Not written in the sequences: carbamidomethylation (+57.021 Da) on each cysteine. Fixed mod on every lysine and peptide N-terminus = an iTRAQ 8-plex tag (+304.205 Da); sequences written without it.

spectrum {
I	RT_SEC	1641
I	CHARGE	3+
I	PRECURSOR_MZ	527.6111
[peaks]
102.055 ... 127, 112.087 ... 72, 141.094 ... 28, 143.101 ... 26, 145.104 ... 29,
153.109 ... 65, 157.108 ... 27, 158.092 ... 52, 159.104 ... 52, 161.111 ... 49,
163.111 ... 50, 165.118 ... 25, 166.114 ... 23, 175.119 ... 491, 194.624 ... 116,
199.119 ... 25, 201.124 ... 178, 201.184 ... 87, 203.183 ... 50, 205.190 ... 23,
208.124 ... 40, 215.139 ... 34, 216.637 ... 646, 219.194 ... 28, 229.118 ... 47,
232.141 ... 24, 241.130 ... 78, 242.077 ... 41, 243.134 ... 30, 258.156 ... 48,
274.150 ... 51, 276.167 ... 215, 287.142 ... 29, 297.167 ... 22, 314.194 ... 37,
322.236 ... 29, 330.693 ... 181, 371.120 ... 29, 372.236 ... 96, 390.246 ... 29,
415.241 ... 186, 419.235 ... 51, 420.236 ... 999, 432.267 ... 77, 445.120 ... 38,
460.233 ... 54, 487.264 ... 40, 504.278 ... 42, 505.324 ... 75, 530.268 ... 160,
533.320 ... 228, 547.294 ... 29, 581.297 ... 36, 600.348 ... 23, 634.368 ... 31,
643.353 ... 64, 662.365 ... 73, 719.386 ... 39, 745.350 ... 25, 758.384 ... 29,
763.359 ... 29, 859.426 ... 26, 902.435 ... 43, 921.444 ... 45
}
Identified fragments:
m/z 420.236: b_1+
m/z 216.637: y_3++
m/z 175.119: y_1+
m/z 533.320: b_2+
m/z 415.241: y_3-NH3+
m/z 330.693: y_5++
m/z 201.124: internal-DI-CO
m/z 530.268: y_4-NH3+
m/z 102.055: E immonium
m/z 432.267: y_3+
m/z 505.324: a_2+
m/z 662.365: b_3+
m/z 112.087: R-NH3 immonium
m/z 643.353: y_5-NH3+
m/z 460.233: y_8++
m/z 158.092: y_1-NH3+
m/z 274.150: y_4++
m/z 258.156: internal-TR
m/z 229.118: internal-DI
m/z 921.444: b_6+
m/z 902.435: y_8-NH3+
m/z 208.124: y_3-NH3++
m/z 719.386: b_4+
m/z 314.194: y_2-NH3+
m/z 581.297: y_10++
m/z 215.139: internal-LE-CO
m/z 634.368: a_3+
m/z 243.134: internal-LE
m/z 547.294: y_4+
m/z 758.384: y_6-NH3+
m/z 157.108: y_1-H2O+
m/z 166.114: y_2++
Leading candidate: DLEGSDIDTRR, probability 99%
Precursor error: +0.4 ppm; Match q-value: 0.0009; Neutral mass: 1579.811 Da; Residues whose order the peaks leave open: S5-D6

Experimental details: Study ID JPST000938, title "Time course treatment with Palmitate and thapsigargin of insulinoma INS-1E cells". Sample: Rattus rattus. Recorded for this sample: material: INS-1E insulinoma cells; strain: INS-1E. Digestion of the proteins employed trypsin. The fragmentation method was HCD, and the measurements were made on LTQ Orbitrap Velos.